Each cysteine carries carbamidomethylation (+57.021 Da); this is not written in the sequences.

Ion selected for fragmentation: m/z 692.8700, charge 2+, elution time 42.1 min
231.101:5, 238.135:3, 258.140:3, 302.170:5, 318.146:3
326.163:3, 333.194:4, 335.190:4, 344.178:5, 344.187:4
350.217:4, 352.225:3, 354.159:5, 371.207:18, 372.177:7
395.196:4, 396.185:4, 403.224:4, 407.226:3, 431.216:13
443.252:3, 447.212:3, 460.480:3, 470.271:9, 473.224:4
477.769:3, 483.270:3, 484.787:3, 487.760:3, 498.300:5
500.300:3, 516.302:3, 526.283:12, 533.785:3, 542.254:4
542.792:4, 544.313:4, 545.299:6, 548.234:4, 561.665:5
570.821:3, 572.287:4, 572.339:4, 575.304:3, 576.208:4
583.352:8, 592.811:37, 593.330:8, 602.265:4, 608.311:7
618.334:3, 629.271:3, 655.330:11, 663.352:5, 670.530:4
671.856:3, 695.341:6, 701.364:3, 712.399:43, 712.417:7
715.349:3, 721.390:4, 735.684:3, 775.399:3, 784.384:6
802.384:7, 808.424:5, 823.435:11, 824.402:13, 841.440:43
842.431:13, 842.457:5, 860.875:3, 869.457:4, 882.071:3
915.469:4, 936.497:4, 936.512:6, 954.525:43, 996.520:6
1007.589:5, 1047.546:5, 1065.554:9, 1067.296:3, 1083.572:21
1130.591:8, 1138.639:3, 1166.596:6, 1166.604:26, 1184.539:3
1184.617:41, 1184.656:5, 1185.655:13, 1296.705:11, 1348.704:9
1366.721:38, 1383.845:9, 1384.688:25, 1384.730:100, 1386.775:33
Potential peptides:
1) SLTELEELVHSK: very high, 99%
Modified residues: none; Chemical formula: C60H101N15O22; Theoretical neutral mass: 1383.7246 Da; Precursor error: +0.6 ppm; Protein's organism: Chryseobacterium nematophagum; Measured neutral mass: 1383.725 Da
Ion assignments: y3 at 371.207, y4 at 470.271, y5 at 583.352, y6 at 712.399, y7 at 841.440, y8 at 954.525, y8²⁺ at 477.769, y9 at 1083.572, y10 at 1184.617, y10²⁺ at 592.811, b3 at 302.170, b4 at 431.216, b7 at 802.384, b8 at 915.469, y7-H2O at 823.435, y7-NH3 at 824.402, y8-H2O at 936.512, y9-H2O at 1065.554, y10-H2O at 1166.604, b5-H2O at 526.283, b6-H2O at 655.330, b7-H2O at 784.384, b9-H2O at 996.520, p at 1384.730, LVH internal at 350.217, ELE internal at 372.177, TELE internal at 473.224

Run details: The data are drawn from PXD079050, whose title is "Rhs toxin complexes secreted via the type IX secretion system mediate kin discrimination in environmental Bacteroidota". Sample species: Chryseobacterium nematophagum. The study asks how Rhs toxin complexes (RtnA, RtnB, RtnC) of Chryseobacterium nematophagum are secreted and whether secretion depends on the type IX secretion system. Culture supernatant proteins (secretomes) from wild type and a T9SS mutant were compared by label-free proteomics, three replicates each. Sample conditions: material: culture supernatant (secreted proteins); genotype: wild type; time: overnight culture; extract: TCA precipitation. Proteolytic enzyme: trypsin. The experiment used timsTOF HT as its mass spectrometer.